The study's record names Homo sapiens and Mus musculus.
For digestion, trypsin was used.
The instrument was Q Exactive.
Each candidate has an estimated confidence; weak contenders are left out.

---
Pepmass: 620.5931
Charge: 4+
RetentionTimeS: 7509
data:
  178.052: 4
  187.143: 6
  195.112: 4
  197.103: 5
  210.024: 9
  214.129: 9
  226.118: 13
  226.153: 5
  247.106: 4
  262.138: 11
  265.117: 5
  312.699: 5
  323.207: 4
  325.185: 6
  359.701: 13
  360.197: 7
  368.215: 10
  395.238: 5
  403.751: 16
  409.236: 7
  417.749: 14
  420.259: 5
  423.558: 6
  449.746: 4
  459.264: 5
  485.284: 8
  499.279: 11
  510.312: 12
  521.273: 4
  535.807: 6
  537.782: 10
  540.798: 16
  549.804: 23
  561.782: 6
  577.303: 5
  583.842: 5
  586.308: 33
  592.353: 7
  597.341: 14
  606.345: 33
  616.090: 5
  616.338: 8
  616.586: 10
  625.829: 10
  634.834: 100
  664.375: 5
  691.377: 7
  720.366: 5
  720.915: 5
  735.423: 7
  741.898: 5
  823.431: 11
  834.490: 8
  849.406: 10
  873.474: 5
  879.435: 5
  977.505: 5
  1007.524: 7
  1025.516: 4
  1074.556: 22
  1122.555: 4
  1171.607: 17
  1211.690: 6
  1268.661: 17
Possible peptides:
1) GRPKAPQVYTIPPPKEQMAKDK | very strong, 99%
Chemical formula: C111H183N31O31S; Theoretical neutral mass: 2478.3417 Da; Precursor mass error: +0.6 ppm; Matched intensity: 80%; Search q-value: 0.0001; Measured neutral mass: 2478.343 Da; Order not shown by the fragments: G1-R2, P3-A5, P6-Q7, Q17-K20, D21-K22
Marked peaks: int. PP (195.112), b2-NH3 (197.103), b2 (214.129), int. PQ (226.118), int. PK (226.153), int. YT-H2O (247.106), y2 (262.138), int. YT (265.117), int. PPK (323.207), int. PQV (325.185), b7-NH3++ (359.701), b7++ (368.215), b8-NH3++ (409.236), b8++ (417.749), int. PPPK (420.259), y11+++ (423.558), b9++ (499.279), b5 (510.312), y9++ (537.782), b10-H2O++ (540.798), b10++ (549.804), y10-H2O++ (577.303), y10++ (586.308), b11-H2O++ (597.341), b11++ (606.345), prec-H2O++++ (616.090), prec-NH3++++ (616.338), prec-NH3++++ M+1 (616.586), y11-H2O++ (625.829), y11++ (634.834), y12++ (691.377), y6 (720.366), b7 (735.423), y13++ (741.898), y14++ (823.431), b8 (834.490), y7 (849.406), y8 (977.505), y9 (1074.556), y10 (1171.607), b11 (1211.690), y11 (1268.661)